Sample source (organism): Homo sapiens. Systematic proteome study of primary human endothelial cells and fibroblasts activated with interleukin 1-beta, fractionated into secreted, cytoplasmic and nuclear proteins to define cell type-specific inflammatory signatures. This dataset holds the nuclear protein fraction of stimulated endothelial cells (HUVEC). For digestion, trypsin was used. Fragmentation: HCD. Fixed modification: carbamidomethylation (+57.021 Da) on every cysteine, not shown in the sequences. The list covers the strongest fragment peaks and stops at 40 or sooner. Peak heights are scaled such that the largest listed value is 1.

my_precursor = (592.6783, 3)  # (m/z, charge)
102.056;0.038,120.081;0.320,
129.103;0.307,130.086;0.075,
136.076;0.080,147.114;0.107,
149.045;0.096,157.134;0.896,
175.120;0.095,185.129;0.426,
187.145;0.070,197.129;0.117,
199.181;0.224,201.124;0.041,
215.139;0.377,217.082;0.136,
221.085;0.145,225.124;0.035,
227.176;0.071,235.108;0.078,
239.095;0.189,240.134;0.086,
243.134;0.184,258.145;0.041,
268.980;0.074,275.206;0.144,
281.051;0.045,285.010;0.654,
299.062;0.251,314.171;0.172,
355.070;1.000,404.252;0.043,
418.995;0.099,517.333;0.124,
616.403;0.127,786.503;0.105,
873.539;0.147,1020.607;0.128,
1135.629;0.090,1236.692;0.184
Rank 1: ALEIITDFSGIVLEKK (99%)
PTMs: none
Formula: C82H138N18O25
Calculated monoisotopic mass: 1775.0081 Da
Precursor error: +2.8 ppm
Source protein: General transcription factor 3C polypeptide 3 (GTF3C3, Q9Y5Q9)
Neutral mass: 1775.013 Da
Stretches of unproven order: A1-L2, G10-I11
Ions assigned: 102.056 is imm(E), 120.081 is imm(F), 129.103 is y(1)-H2O, 130.086 is y(1)-NH3, 147.114 is y(1), 157.134 is a(2), 185.129 is b(2), 187.145 is IT-CO internal, 197.129 is IT-H2O internal, 199.181 is II-CO internal, 215.139 is IT internal, 217.082 is TD internal, 225.124 is LE-H2O internal, 227.176 is II internal, 235.108 is FS internal, 240.134 is EK-H2O internal, 243.134 is LE internal, 258.145 is EK internal, 275.206 is y(2), 314.171 is b(3), 404.252 is y(3), 517.333 is y(4), 616.403 is y(5), 786.503 is y(7), 873.539 is y(8), 1020.607 is y(9), 1135.629 is y(10), 1236.692 is y(11)